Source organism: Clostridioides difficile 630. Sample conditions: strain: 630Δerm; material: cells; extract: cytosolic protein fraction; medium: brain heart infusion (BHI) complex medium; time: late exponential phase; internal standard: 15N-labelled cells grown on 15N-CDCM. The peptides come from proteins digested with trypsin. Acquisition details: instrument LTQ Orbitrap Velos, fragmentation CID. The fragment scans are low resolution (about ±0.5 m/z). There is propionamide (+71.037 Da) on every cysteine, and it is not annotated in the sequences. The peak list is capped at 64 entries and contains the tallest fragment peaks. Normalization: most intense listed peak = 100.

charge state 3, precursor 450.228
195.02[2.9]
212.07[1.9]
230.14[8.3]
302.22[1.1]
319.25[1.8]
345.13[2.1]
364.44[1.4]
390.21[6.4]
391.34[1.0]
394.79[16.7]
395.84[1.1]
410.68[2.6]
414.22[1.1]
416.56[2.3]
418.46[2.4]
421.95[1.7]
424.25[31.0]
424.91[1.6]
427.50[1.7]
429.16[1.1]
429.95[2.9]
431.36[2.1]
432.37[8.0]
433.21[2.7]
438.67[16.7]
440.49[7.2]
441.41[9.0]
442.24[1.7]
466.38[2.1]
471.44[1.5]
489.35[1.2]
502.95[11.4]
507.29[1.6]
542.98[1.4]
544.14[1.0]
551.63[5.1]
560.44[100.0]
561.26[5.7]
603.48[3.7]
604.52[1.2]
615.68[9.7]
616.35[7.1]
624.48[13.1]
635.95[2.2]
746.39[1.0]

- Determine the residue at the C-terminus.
  K, that is, lysine.

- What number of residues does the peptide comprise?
  A total of 13 residues.

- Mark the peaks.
  b2+ = 230.14, b3+ = 345.13, y4+ = 390.21, y4+ isotope = 391.34, y8++ = 394.79, y10++ = 502.95, y11++ = 560.44, b5+ = 561.26, y6+ = 603.48, y6+ isotope = 604.52, y12-H2O++ or y12-NH3++ = 615.68, y12++ = 624.48, b7+ = 746.39

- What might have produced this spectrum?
  1. TQDSEGKNVAATK (firm)

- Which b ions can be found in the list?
  b2, b3, b5 and b7.

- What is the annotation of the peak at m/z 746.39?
  m/z 746.39 corresponds to b7+, i.e. the first 7 residues (TQDSEGK), charge 1+.